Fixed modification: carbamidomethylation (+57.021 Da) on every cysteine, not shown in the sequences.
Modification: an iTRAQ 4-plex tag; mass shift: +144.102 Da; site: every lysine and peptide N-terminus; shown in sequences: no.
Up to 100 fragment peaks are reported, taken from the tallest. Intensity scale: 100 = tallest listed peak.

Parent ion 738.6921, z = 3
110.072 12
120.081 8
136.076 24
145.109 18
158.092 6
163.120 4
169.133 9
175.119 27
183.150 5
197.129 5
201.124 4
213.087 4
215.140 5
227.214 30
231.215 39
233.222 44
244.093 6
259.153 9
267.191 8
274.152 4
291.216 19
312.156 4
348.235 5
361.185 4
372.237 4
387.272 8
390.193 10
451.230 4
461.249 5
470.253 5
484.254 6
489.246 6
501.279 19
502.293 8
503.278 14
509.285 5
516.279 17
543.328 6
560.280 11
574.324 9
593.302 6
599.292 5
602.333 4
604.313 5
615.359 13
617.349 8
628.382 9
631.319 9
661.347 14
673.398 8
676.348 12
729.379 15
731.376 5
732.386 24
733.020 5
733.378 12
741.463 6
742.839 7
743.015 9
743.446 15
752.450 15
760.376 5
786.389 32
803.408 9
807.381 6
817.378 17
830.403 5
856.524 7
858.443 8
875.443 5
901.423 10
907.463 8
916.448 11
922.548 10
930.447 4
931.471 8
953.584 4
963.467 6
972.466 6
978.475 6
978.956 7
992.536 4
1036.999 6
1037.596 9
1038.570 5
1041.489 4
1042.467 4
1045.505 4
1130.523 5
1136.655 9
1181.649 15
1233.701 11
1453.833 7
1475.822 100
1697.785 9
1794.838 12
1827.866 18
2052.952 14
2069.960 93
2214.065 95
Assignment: unknown
Precursor neutral mass: 2213.054 Da

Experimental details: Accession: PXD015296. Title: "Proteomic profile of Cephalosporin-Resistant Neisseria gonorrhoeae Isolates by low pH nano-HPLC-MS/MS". The biological material was derived from Neisseria gonorrhoeae. Sample conditions: material: cells; medium: GC agar; time: 20 h growth; extract: whole-cell lysate, tryptic peptides; itraq channels: reference strain ATCC 49226 (114) and three cephalosporin-resistant clinical isolates (115, 116, 117). Digestion: trypsin. The measurements were made on Q Exactive.